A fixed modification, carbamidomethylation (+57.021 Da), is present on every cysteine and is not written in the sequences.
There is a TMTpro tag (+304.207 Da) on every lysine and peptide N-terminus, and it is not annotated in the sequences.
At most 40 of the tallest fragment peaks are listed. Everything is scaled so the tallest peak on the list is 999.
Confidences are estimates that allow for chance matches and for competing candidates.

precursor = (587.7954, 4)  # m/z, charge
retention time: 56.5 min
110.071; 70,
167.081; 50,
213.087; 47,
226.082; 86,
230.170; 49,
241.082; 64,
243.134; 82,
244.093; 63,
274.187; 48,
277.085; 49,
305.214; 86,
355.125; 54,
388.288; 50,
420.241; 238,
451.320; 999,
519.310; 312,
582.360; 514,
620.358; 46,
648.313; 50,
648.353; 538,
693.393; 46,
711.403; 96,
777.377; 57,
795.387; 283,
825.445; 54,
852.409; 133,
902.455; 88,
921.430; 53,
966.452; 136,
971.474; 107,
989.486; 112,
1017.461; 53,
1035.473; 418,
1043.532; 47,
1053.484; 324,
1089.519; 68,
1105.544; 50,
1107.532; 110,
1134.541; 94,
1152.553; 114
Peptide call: DVEM[+15.9949]GNSVIEENEMK
Conf.: 0.99
Mods: oxidation on M4
Matched intensity: 84%
Bond coverage: 12 of 14
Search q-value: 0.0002
From protein: Excitatory amino acid transporter 1 (Slc1a3, P24942)
Taxon: Rattus norvegicus
Precursor neutral mass: 2347.152 Da
Peak identities:
y_1	451.320
y_2	582.360
y_3	711.403
y_4	825.445
b_1	420.241
b_2	519.310
b_3	648.353
b_4	795.387
b_5	852.409
b_6	966.452
b_7	1053.484
b_8	1152.553
y_3-H2O	693.393
b_4-H2O	777.377
b_6-CH4SO	902.455
b_7-CH4SO	989.486
b_7-H2O	1035.473
b_8-H2O	1134.541
a_3	620.358
int. EN-H2O	226.082
int. IE	243.134
int. EN	244.093
int. EM[+15.9949]	277.085
cleaved tag	305.214

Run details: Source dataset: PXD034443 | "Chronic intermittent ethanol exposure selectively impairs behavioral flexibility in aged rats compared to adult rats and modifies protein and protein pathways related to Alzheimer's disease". The sample was sourced from Rattus norvegicus. Recorded for this sample: material: hippocampus; time: aged (70 weeks old at start); tmt mix: ethanol gavage and water gavage rats; fraction: 11. Proteins were digested with trypsin. Analysis was carried out on Q Exactive HF.